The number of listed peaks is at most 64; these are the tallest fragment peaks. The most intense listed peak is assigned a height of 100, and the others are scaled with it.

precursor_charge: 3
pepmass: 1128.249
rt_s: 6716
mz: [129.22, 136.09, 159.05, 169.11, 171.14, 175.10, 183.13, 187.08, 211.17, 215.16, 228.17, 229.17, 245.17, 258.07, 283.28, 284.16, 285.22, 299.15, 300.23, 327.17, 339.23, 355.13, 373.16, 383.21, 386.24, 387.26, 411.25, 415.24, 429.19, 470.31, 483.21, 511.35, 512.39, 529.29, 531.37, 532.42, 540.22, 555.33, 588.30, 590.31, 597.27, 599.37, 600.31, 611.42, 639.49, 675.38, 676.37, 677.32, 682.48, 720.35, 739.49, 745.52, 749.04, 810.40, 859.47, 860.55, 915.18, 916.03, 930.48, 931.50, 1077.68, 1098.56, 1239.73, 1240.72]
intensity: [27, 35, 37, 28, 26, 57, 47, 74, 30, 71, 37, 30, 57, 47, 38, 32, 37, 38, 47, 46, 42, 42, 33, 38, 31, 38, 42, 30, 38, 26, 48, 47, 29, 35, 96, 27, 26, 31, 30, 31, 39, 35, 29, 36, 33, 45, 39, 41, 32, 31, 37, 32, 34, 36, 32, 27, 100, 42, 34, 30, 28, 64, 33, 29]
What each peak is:
m/z 159.05: W immonium
m/z 175.10: y1
m/z 215.16: a2
m/z 300.23: b3
m/z 429.19: b4
m/z 531.37: y4
m/z 532.42: y4 M+1
m/z 915.18: y15^2
m/z 1098.56: y19^2
m/z 1239.73: y10
m/z 1240.72: y10 M+1
Candidate sequences: {"EIGEADLANSTSPIGVPLEHLSFFVLDGWLR": "90%"}
Elemental formula: C155H236N38O47; Monoisotopic mass: 3381.7245 Da; Backbone bonds with an ion: 7 of 30; Neutral mass: 3381.725 Da

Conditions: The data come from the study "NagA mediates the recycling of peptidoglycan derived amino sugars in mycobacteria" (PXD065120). Taxonomy: Mycolicibacterium smegmatis. Proteolytic enzyme: trypsin. Instrument of acquisition: Orbitrap Fusion. Fragment tolerance: 0.5 m/z.